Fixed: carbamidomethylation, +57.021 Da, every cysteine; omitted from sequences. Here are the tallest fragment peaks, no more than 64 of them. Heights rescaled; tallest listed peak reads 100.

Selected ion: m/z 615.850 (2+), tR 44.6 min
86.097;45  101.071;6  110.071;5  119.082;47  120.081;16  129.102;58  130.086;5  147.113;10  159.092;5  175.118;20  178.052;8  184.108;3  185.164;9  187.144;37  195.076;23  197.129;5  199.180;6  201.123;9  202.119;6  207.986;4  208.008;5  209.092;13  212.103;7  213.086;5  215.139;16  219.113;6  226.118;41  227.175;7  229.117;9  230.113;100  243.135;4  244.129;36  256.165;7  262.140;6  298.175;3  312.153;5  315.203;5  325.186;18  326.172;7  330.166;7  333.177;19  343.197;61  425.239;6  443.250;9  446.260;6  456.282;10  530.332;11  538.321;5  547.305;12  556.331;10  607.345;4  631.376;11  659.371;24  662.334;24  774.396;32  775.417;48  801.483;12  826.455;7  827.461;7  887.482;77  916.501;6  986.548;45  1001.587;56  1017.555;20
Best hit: TQLLLDTIADK
Est. probability: 99%
PTMs: none
Molecular formula: C54H95N13O19
Explained intensity: 57%
Bonds covered: 9 of 10
Protein match: Trigger factor (tig, A0A9R0UC52)
Position in protein: 353-363
Protein's organism: Amycolatopsis mediterranei
Measured neutral mass: 1229.685 Da
Residues the ladder does not order: T1-Q2
Annotated peaks: 147.113 = y1+ +K; 262.140 = y2+ +D; 333.177 = y3+ +A; 446.260 = y4+ +I; 547.305 = y5+ +T; 662.334 = y6+ +D; 775.417 = y7+ +L; 1001.587 = y9+ +LL; 230.113 = b2+ +TQ; 343.197 = b3+ +L; 456.282 = b4+ +L; 129.102 = y1-H2O+; 130.086 = y1-NH3+; 244.129 = y2-H2O+; 212.103 = b2-H2O+; 213.086 = b2-NH3+; 325.186 = b3-H2O+; 326.172 = b3-NH3+; 202.119 = a2+; 315.203 = a3+; 187.144 = internal TI-CO; 197.129 = internal TI-H2O; 199.180 = internal LL-CO; 201.123 = internal LD-CO; 215.139 = internal TI; 227.175 = internal LL; 229.117 = internal LD; 312.153 = internal LDT-H2O; 330.166 = internal LDT; 443.250 = internal LLDT; 86.097 = L/I immonium; 101.071 = Q immonium
Likely interfering peptide: DKVLDELLER/2 at m/z 615.34, with 175.118 = y1+; 530.332 = y4+; 659.371 = y5+; 774.396 = y6+; 887.482 = y7+; 986.548 = y8+

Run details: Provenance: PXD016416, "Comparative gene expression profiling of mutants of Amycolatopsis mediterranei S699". The sample analysed here came from Amycolatopsis mediterranei S699. Proteome profiling compares wild type Amycolatopsis mediterranei S699 with the mutant DCO#34, which produces 24-desmethylrifamycin B, at 42 h and 96 h of growth to study how rifamycin and its analog are made. A strain that does not produce the analog serves as negative control. Recorded for this sample: material: cells. Proteins were proteolysed with trypsin. The mass spectrometer used for acquisition was Q Exactive.